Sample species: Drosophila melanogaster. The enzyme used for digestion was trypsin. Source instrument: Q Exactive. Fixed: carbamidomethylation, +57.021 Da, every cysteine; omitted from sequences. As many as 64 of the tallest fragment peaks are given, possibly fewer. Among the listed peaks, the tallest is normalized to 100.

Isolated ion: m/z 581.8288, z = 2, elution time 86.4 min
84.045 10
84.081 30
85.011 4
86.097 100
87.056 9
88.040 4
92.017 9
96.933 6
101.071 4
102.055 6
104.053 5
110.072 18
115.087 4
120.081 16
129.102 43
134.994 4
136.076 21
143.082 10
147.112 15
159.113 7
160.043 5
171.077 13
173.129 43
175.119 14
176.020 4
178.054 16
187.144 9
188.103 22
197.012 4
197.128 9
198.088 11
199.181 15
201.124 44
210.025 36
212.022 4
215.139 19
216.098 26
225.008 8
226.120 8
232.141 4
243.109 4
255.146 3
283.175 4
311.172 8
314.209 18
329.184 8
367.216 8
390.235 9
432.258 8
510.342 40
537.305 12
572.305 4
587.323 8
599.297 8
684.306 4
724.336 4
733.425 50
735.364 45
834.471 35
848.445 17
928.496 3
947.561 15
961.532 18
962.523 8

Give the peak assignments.
y(1) at 147.112 | y(4) at 390.235 | y(5) at 537.305 | y(7) at 733.425 | y(7)++ at 367.216 | y(8) at 834.471 | y(9) at 947.561 | b(2) at 216.098 | b(3) at 329.184 | y(1)-H2O at 129.102 | y(2)-NH3 at 201.124 | b(2)-H2O at 198.088 | b(3)-H2O at 311.172 | a(1) at 87.056 | a(2) at 188.103 | int PVFTAA at 587.323 | immonium K-NH3 at 84.081 | immonium L/I at 86.097 | immonium F at 120.081

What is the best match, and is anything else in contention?
NTLTPVFTAAK
Conf.: confident